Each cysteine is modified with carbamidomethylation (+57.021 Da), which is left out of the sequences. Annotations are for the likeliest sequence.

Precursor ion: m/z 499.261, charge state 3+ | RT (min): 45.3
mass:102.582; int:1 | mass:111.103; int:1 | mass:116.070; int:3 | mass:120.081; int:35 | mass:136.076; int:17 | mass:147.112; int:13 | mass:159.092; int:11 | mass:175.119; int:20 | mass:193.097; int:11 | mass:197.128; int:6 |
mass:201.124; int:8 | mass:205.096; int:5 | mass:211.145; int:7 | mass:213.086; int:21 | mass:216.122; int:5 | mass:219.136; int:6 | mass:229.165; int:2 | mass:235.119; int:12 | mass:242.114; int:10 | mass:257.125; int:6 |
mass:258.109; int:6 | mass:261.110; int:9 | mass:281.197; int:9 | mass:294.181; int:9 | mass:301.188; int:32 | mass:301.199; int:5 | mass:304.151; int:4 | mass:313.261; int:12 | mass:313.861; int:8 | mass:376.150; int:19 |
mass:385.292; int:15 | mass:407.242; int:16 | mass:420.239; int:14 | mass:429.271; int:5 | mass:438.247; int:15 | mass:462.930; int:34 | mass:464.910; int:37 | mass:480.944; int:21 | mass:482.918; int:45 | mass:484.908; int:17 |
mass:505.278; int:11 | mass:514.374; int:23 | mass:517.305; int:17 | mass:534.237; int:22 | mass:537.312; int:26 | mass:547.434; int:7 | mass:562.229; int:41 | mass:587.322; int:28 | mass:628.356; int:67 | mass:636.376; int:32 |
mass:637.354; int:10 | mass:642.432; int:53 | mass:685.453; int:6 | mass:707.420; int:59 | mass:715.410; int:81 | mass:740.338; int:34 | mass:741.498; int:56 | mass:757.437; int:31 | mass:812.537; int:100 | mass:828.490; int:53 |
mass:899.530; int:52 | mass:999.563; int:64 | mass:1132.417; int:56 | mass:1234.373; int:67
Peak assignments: 147.112 y_1 | 301.188 y_3 | 438.247 y_4 | 537.312 y_5 | 636.376 y_6 | 707.420 y_7 | 136.076 immonium Y | 159.092 immonium W
Possible identities: {"GAPDYWVAVVHPGK": 0.90}
Share of listed intensity explained: 13%
Backbone bonds with an ion: 6 of 13
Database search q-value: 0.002
Protein match: Large ribosomal subunit protein uL16c (rpl16, P05726)
Precursor neutral mass: 1494.761 Da
Order taken from the database: G1-V7, P12-G13

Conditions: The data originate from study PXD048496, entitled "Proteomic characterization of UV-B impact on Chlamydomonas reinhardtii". Taxon: Chlamydomonas reinhardtii. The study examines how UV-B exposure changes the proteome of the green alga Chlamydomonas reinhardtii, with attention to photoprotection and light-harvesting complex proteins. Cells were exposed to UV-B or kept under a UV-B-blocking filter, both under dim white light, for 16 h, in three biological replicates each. The enzyme used for digestion was trypsin. Acquired on Q Exactive HF.